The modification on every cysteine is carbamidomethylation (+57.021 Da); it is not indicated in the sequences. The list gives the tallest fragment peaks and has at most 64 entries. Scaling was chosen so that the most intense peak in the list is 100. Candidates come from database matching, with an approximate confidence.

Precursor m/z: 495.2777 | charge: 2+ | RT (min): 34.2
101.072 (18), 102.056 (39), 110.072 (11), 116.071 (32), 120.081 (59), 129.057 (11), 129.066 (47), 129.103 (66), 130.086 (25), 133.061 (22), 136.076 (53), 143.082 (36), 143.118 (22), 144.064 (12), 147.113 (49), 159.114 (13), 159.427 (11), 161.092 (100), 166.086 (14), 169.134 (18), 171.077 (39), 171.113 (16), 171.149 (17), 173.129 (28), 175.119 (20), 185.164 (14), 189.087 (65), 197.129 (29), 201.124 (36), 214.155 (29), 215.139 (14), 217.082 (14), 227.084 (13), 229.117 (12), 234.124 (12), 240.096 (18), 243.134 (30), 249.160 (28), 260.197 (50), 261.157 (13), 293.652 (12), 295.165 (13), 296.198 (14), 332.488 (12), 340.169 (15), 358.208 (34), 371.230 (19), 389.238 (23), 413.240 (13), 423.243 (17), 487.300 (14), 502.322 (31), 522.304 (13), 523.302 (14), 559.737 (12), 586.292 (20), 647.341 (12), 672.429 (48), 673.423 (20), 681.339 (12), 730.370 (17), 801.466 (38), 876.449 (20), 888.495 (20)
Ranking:
1. TSEGILELK, 0.99
Mods: none; Monoisotopic mass: 988.5441 Da; Observed mass: 988.541 Da
Peaks accounted for: {"y1": 147.113, "y2": 260.197, "y3": 389.238, "y4": 502.322, "y6": 672.429, "y7": 801.466, "y8": 888.495, "b2": 189.087, "b7": 730.370, "y1-H2O": 129.103, "y1-NH3": 130.086, "y3-H2O": 371.230, "b2-H2O": 171.077, "a2": 161.092, "int EGIL": 413.240, "immonium E": 102.056}

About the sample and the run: Digestion: trypsin. Acquisition: HCD on Q Exactive HF.